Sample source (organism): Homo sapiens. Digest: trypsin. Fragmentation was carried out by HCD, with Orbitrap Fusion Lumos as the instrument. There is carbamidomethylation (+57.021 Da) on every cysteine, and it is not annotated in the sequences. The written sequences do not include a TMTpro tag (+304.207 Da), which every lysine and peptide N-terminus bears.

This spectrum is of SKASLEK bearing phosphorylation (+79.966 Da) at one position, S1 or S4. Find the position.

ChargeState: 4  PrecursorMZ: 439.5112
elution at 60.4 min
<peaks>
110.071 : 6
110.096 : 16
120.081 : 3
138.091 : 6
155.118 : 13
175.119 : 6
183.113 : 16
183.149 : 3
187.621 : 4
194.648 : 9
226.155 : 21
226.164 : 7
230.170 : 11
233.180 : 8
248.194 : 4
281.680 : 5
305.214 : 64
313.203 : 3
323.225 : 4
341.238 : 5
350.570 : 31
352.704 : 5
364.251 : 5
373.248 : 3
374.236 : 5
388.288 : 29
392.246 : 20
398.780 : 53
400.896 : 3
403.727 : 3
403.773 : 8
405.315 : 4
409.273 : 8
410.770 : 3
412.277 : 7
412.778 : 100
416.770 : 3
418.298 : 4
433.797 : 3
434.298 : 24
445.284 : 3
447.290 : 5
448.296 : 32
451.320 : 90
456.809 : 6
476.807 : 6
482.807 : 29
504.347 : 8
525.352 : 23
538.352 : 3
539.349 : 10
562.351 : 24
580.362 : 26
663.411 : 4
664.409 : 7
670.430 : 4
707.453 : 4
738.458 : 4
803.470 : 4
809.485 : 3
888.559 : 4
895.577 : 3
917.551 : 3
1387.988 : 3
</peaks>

It is on S4, making the peptide SKAS[+79.9663]LEK. With the modification on S4 there is a fit to b1 at 392.246, b2++ at 412.778 and b3++ at 448.296; with it on S1 there is not.

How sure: firm
Peak labels: 451.320 = y1, 226.164 = y1++, 580.362 = y2, 392.246 = b1, 412.778 = b2++, 895.577 = b3, 448.296 = b3++, 562.351 = y2-H2O, 281.680 = y2-H2O++, 403.773 = b2-H2O++, 482.807 = b4-H3PO4++, 539.349 = b5-H3PO4++, 364.251 = a1, 504.347 = internal KA, 305.214 = intact tag